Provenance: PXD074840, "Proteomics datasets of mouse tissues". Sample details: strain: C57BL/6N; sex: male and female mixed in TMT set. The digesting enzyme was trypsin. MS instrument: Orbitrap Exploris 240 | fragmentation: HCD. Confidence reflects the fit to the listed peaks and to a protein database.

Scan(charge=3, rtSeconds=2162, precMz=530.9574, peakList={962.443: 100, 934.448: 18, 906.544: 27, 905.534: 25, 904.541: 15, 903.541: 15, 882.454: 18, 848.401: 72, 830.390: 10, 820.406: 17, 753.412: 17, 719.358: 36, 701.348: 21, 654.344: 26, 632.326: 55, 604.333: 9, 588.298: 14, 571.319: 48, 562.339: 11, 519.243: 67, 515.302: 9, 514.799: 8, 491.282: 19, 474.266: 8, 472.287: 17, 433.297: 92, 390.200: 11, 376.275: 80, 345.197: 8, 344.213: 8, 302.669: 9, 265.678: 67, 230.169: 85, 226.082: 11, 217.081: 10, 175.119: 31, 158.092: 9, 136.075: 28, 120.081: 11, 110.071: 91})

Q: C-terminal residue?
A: Lysine (K).

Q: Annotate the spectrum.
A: 376.28 is y1 +K[+229.1629]; 433.30 is y2 +G; 265.68 is y3++ +P; 390.20 is b1 +[+229.1629]-C[+57.0215]; 519.24 is b2 +E; 632.33 is b3 +I; 719.36 is b4 +S; 848.40 is b5 +E; 962.44 is b6 +N; 701.35 is b4-H2O; 830.39 is b5-H2O; 604.33 is a3; 820.41 is a5; 934.45 is a6; 217.08 is int. SE; 230.17 is intact tag

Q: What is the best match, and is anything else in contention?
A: [+229.1629]-C[+57.0215]EISENVPGK[+229.1629] - 99%